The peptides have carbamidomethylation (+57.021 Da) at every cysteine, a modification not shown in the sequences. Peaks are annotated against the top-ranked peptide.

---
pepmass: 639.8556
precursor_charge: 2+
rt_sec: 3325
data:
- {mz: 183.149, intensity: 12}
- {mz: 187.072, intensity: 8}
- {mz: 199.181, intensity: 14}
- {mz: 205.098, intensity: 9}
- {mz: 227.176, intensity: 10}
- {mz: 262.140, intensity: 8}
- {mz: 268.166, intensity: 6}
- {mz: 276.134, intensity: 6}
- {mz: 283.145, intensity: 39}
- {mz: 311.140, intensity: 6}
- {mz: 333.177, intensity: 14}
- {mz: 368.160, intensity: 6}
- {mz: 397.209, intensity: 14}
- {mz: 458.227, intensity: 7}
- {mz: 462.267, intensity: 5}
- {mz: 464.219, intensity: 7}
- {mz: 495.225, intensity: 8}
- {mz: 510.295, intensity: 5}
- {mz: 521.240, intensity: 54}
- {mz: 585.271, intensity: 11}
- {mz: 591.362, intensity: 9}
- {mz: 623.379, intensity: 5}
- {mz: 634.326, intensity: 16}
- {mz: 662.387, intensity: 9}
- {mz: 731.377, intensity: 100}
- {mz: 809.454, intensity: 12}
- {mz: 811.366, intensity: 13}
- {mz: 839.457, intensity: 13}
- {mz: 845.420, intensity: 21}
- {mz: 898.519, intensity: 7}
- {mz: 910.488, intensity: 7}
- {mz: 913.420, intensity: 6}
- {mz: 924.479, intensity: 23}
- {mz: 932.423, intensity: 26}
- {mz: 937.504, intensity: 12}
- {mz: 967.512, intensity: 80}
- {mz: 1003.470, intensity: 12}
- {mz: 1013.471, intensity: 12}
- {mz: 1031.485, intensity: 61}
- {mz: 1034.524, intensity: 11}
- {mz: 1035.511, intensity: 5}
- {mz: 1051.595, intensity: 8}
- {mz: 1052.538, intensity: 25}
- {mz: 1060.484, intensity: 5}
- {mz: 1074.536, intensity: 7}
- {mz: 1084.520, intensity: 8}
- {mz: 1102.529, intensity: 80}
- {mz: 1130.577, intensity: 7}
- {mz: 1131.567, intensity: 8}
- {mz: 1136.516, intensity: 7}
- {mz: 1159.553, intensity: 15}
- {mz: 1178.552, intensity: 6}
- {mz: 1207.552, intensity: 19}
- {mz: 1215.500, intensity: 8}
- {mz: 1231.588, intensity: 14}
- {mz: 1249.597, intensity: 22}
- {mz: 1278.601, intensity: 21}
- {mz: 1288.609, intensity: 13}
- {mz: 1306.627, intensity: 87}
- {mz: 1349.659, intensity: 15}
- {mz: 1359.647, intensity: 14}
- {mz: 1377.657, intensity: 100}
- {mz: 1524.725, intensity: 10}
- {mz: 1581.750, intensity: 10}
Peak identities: [(199.181, "a2"), (227.176, "b2"), (462.267, "y4"), (662.387, "y6"), (809.454, "y7"), (924.479, "y8"), (1034.524, "y9-H2O"), (1035.511, "y9-NH3"), (1052.538, "y9")]
What it could be:
#1 ILQDFSLTVSR, probability 90%
PTMs: none; Elemental formula: C57H95N15O18; Theoretical neutral mass: 1277.6980 Da; Precursor error: -1.0 ppm; Matched intensity: 9%; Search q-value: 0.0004; Source protein: Recombination protein RecR (recR, A0A0B7GYQ1)

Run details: Sample conditions: organism: Treponema phagedenis; material: cell pellet. Enzyme: trypsin. Measurements were performed with Q Exactive as the instrument.